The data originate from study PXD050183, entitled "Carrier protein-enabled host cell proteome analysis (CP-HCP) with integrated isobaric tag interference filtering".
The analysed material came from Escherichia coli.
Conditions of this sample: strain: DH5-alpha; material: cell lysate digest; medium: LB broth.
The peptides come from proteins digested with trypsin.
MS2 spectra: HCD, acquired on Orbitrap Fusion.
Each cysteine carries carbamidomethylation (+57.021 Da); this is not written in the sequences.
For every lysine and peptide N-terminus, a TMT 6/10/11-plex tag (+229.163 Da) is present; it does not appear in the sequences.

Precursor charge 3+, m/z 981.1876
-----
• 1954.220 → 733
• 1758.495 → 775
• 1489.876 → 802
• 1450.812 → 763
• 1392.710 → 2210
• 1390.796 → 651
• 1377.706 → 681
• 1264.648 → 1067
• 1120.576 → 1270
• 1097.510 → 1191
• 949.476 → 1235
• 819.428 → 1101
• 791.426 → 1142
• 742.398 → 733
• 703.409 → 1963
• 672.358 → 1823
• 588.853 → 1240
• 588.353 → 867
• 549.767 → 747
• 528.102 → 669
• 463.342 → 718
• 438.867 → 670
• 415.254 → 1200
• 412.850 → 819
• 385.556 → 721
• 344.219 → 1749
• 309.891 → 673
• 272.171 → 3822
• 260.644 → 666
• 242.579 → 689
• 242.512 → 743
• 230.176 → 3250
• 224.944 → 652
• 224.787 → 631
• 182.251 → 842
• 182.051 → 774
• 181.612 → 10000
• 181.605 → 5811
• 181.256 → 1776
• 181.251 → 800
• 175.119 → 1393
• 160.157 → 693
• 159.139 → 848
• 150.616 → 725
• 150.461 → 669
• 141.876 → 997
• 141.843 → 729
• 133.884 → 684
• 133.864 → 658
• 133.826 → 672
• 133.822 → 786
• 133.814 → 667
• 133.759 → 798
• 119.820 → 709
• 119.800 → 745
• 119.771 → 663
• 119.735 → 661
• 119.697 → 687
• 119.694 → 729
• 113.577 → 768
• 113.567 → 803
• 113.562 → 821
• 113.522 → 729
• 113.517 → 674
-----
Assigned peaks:
175.119: y1
703.409: y6
588.353: y8++
344.219: b1
415.254: b2
672.358: b5
819.428: b6
1097.510: b8
791.426: a6
588.853: y8++ M+1
Candidate: NAGAEFYDQEVVVDKDQLVTSR
Assignment confidence: 90%
Also possible: -
Modified residues: only the fixed ones | Formula: C123[13C]8H207N31[15N]2O43 | Calculated monoisotopic mass: 2940.5235 Da | Precursor error: +5.9 ppm | Backbone bonds with an ion: 8 of 21 | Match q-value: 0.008 | Protein match: Protein/nucleic acid deglycase 2 (yhbO, P45470) | Protein positions: 133-154 | Species: Escherichia coli | Precursor neutral mass: 2940.541 Da